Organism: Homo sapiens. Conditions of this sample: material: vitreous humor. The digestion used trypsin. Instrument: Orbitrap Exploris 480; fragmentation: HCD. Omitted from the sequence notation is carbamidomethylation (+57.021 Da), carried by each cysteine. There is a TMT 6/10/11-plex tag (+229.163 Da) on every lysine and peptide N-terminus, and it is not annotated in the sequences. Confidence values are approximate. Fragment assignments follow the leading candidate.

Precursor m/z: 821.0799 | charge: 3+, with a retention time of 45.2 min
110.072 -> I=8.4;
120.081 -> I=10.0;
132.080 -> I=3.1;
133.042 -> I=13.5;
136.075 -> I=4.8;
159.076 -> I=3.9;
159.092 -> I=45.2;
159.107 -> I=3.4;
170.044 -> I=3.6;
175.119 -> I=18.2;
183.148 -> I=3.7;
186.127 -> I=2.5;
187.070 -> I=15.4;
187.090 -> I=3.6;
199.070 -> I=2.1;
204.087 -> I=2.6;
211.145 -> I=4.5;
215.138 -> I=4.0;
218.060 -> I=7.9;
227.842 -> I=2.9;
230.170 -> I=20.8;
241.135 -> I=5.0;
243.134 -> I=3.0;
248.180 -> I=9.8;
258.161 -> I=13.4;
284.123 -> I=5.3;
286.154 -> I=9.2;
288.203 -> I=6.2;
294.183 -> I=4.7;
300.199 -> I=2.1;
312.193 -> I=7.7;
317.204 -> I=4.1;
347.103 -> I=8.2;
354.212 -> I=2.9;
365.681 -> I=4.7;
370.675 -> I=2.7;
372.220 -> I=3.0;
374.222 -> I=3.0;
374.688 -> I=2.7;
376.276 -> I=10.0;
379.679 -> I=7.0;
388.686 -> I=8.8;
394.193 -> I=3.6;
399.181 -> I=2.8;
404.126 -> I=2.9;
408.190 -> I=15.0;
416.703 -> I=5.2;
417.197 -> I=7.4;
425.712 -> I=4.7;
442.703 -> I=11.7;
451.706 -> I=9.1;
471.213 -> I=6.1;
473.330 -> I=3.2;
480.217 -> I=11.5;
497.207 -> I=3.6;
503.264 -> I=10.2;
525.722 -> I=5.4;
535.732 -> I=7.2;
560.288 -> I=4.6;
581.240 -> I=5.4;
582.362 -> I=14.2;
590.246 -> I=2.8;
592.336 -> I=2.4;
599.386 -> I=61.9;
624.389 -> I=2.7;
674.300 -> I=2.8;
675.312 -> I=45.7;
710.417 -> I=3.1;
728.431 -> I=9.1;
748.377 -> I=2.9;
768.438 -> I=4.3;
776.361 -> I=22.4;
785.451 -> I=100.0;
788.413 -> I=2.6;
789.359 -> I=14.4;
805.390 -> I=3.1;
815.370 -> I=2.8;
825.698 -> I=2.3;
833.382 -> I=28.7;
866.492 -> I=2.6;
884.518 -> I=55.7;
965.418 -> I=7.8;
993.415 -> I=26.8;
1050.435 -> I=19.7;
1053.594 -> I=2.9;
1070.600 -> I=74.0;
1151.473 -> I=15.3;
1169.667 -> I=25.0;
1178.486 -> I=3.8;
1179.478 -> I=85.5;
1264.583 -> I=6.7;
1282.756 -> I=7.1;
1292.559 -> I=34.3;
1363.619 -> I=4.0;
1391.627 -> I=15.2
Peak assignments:
| m/z | ion |
|---|---|
| 175.119 | y1 |
| 288.203 | y2 |
| 599.386 | y5 |
| 300.199 | y5 2+ |
| 728.431 | y6 |
| 785.451 | y7 |
| 884.518 | y8 |
| 1070.600 | y9 |
| 1169.667 | y10 |
| 1282.756 | y11 |
| 317.204 | b1 |
| 374.222 | b2 |
| 503.264 | b3 |
| 560.288 | b4 |
| 675.312 | b5 |
| 776.361 | b6 |
| 833.382 | b7 |
| 993.415 | b8 |
| 1050.435 | b9 |
| 1179.478 | b10 |
| 1292.559 | b11 |
| 1391.627 | b12 |
| 372.220 | y3-NH3 |
| 582.362 | y5-NH3 |
| 710.417 | y6-H2O |
| 815.370 | b7-H2O |
| 805.390 | a7 |
| 965.418 | a8 |
| 159.076 | int(TG) |
| 183.148 | int(PL-CO) |
| 187.070 | int(GE) |
| 211.145 | int(PL) |
| 215.138 | int(LT) |
| 218.060 | int(GC) |
| 243.134 | int(EL) |
| 258.161 | int(VW-CO) |
| 284.123 | int(GEP) |
| 286.154 | int(VW) |
| 294.183 | int(PLT-H2O) |
| 312.193 | int(PLT) |
| 347.103 | int(CGE) |
| 404.126 | int(GCGE) |
| 133.042 | imm(C(cam)) |
| 159.092 | imm(W) |
| 230.170 | tag ion |
Best match: SGEGDTGCGELVWVGEPLTLR (prob. 99%)
Modifications: only the fixed ones; Calculated monoisotopic mass: 2460.2158 Da; Mass error: +0.8 ppm; Share of listed intensity explained: 76%; Bonds covered: 18 of 20; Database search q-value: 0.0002; Source protein: Myocilin (MYOC, Q99972); Residues: 238-258